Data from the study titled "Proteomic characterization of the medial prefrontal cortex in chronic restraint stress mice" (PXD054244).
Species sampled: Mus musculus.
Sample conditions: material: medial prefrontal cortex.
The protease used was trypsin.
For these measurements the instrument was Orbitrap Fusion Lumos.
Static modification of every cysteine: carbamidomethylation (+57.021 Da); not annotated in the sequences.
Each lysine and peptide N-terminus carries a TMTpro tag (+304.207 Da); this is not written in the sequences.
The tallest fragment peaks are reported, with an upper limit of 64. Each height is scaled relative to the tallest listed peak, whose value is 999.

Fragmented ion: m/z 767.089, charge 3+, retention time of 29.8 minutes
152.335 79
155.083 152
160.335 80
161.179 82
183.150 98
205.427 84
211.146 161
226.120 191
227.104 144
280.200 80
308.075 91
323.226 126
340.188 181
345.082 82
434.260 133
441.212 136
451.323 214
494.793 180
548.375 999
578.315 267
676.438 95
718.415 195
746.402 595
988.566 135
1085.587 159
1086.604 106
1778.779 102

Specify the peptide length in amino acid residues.
Its length is 17 residues.

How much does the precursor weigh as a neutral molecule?
By the relation M = (m/z − 1.00728) × 3, M is 2298.245 Da.

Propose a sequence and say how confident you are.
EGSPAPLEPEPGASQPK - confident, 99%

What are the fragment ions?
155.083: internal PG
183.150: internal PL-CO
211.146: internal PL
226.120: internal QP
227.104: internal EP
340.188: internal PLE
434.260: b1+
441.212: internal PGASQ
451.323: y1+
494.793: y7++
548.375: y2+
578.315: b3+
676.438: y3+
718.415: a5+
746.402: b5+
1085.587: b8+

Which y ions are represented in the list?
y1, y2, y3 and y7.